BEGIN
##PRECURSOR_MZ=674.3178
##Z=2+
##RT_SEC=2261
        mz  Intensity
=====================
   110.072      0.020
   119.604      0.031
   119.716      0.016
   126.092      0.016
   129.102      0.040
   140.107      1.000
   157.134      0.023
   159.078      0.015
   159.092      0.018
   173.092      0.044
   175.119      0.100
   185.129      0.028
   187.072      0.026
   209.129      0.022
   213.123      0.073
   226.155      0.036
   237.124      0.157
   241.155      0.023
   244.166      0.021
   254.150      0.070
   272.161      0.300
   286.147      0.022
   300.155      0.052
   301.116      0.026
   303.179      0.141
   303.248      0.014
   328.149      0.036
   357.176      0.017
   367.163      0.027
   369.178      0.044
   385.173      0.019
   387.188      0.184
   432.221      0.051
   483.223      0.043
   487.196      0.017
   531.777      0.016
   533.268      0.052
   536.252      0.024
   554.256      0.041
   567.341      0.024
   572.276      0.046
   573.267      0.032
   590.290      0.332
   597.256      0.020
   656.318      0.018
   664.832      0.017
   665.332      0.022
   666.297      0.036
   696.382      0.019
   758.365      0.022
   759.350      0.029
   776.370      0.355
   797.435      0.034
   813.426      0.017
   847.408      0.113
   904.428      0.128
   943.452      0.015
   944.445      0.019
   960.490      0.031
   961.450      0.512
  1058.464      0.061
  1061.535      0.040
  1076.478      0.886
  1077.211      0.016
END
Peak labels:
ion	m/z
int GT	159.078
W immonium	159.092
y1	175.119
a2	244.166
b2-H2O	254.150
b2	272.161
int K[+56.0262]D	300.155
int DGGA	301.116
y2	303.179
int K[+56.0262]DG	357.176
b3-H2O	369.178
b3	387.188
y3	432.221
b5-H2O	483.223
y4	533.268
b6-H2O	554.256
y5-NH3	573.267
y5	590.290
y6-H2O	758.365
y6-NH3	759.350
y6	776.370
y7	847.408
y8	904.428
y9	961.450
y10-H2O	1058.464
y10	1076.478
Likeliest peptide: SK[+56.0262]DGGAWGTEQR (90%)
Elemental formula: C56H86N18O21 | Calculated monoisotopic mass: 1346.6215 Da | Mass error: -0.3 ppm | Share of listed intensity explained: 63% | Backbone bonds with an ion: 10 of 11 | From protein: Galectin-1 (LGALS1, P09382) | Protein positions: 63-74 | Precursor neutral mass: 1346.621 Da | Termini: one end was not made by the enzyme | Order not shown by the fragments: S1-K2

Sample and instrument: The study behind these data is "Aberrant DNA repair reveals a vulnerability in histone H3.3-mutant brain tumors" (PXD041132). The sample analysed here came from Homo sapiens. Sample details: strain: U2OS; material: cells (histone gel bands from total extract). Digestion of the proteins employed trypsin. Spectra from Q Exactive HF, fragmentation method HCD.